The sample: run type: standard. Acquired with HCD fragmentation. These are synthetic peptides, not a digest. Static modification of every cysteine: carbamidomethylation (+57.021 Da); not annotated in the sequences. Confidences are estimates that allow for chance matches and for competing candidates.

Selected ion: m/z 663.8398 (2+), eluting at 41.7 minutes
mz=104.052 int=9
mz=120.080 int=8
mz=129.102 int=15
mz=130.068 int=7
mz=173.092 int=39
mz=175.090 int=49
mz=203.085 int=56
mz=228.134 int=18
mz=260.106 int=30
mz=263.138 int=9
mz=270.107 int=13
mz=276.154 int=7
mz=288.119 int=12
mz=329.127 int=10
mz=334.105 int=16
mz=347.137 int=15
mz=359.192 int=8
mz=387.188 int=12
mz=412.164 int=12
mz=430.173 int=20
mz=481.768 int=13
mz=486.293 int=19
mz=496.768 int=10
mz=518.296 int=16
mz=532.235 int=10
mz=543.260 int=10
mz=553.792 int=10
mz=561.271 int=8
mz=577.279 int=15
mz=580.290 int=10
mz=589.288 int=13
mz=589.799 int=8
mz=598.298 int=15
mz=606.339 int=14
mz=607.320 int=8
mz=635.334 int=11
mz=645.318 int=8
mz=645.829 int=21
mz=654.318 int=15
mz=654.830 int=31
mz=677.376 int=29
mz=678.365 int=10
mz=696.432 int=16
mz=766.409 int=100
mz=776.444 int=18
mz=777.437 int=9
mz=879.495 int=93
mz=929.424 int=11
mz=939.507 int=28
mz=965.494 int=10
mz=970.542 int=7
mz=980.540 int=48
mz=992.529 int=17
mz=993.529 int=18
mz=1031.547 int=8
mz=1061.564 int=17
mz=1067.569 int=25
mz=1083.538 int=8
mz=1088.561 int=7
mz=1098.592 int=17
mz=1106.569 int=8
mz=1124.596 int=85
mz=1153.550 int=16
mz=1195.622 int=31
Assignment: MAGSTLTFRTEI
Certainty: confident
PTMs: none | Precursor mass error: +0.1 ppm | Intensity explained: 57% | Bonds covered: 9 of 11 | Neutral mass: 1325.665 Da
Ions assigned: 104.052 [imm M] | 120.080 [imm F] | 175.090 [a2] | 203.085 [b2] | 260.106 [b3] | 329.127 [b4-H2O] | 347.137 [b4] | 359.192 [int(GSTL)] | 430.173 [b5-H2O] | 481.768 [y8-H2O^2] | 518.296 [y4] | 543.260 [b6-H2O] | 553.792 [y10-H2O^2] | 561.271 [b6] | 589.288 [b11-H2O^2] | 589.799 [y11-NH3^2] | 598.298 [b11^2] | 654.830 [prec-H2O^2] | 766.409 [y6] | 879.495 [y7] | 965.494 [b9] | 980.540 [y8] | 1067.569 [y9] | 1106.569 [y10-H2O] | 1124.596 [y10] | 1195.622 [y11]